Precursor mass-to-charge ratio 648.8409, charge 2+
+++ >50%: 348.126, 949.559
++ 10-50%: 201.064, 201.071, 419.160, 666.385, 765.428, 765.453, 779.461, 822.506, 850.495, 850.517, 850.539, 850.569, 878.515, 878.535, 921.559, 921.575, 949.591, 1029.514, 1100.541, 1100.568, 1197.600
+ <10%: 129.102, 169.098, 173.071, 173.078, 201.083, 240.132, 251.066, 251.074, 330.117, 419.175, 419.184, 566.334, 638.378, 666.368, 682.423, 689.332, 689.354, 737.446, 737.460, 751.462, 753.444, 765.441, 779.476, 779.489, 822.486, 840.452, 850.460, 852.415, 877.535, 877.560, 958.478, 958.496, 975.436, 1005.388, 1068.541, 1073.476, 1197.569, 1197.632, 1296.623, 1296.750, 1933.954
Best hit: VPAAARAGAIAPCE
Confidence in the match: 99%
Theoretical neutral mass: 1295.6656 Da; Precursor error: +1.3 ppm; Matched intensity: 39%; Backbone bonds with an ion: 9 of 13; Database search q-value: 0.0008; Neutral mass: 1295.667 Da; Residues the ladder does not order: A5-R6, A7-A9, C13-E14
Marked peaks: b11 (949.56); y3 (348.13); a11 (921.56); b10 (878.52); y12 (1100.54); y4 (419.16); y13 (1197.60); y11 (1029.51); b9 (765.44); y3-18 (330.12); a9 (737.45); int. PAA (240.13); y2 (251.07); b6 (566.33); y10 (958.48)

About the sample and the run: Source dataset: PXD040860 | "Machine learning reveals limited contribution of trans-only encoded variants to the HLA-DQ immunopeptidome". The material is from Homo sapiens. Conditions of this sample: run type: fraction series; strain: IHW09090; material: HLA-homozygous B lymphoblastoid cells; medium: RPMI with 15% fetal bovine serum and sodium pyruvate; extract: HLA-DQ-bound peptides (SPVL3 antibody affinity eluate); fraction: RP-HPLC fraction 18. Enzyme field: none; sample not digested. Acquisition instrument: TripleTOF 5600.